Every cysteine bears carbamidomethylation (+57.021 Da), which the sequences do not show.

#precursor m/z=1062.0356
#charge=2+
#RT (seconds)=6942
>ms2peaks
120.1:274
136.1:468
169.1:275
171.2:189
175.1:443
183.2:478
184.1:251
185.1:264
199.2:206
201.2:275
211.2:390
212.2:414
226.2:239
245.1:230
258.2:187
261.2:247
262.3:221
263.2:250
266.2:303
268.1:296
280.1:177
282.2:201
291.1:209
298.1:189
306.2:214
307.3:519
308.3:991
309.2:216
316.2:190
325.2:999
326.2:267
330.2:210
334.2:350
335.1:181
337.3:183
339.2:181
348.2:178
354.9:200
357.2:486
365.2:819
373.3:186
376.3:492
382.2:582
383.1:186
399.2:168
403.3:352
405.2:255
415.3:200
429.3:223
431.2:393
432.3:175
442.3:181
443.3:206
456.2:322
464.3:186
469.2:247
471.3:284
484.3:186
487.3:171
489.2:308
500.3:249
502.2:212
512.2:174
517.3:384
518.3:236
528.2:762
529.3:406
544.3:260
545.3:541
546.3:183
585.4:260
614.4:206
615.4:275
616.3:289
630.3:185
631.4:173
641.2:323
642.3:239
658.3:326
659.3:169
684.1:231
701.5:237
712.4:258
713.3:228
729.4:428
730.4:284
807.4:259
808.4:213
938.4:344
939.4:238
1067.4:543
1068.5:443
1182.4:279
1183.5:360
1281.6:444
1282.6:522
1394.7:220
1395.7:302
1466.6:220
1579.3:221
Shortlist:
  NPIGYLAIVDEMGNFINSR | very strong
Formula: C94H147N25O29S | Calculated monoisotopic mass: 2122.0517 Da | Precursor error: +2.3 ppm | Explained intensity: 36% | Backbone bonds with an ion: 14 of 18 | Protein: Putative virion structural protein 8 (SPN3US_0081, G5DEH4) | Protein positions: 354-372 | Neutral mass: 2122.057 Da | Residues the ladder does not order: N1-P2, G13-F15, N17-S18
Explained peaks: 175.1 -> y1 | 376.3 -> y3 | 489.2 -> y4 | 807.4 -> y7 | 938.4 -> y8 | 1067.4 -> y9 | 1182.4 -> y10 | 1281.6 -> y11 | 1394.7 -> y12 | 212.2 -> b2 | 325.2 -> b3 | 382.2 -> b4 | 545.3 -> b5 | 658.3 -> b6 | 729.4 -> b7 | 245.1 -> y2-NH3 | 365.2 -> b4-NH3 | 528.2 -> b5-NH3 | 712.4 -> b7-NH3 | 630.3 -> a6 | 120.1 -> imm(F) | 136.1 -> imm(Y) | 383.1 -> b4 iso1 | 546.3 -> b5 iso1 | 659.3 -> b6 iso1 | 939.4 -> y8 iso1 | 1068.5 -> y9 iso1

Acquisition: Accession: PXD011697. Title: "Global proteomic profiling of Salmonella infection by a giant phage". In terms of species, the sample is from Salmonella phage SPN3US. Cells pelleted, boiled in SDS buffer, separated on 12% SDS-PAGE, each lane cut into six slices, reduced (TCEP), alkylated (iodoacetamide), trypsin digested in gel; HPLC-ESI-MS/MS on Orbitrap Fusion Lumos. Sample conditions: material: cells; medium: M9CA medium with glucose. Proteins were proteolysed with trypsin. Instrument used: Orbitrap Fusion Lumos. Fragments were measured at unit resolution, so match them within 0.5 m/z.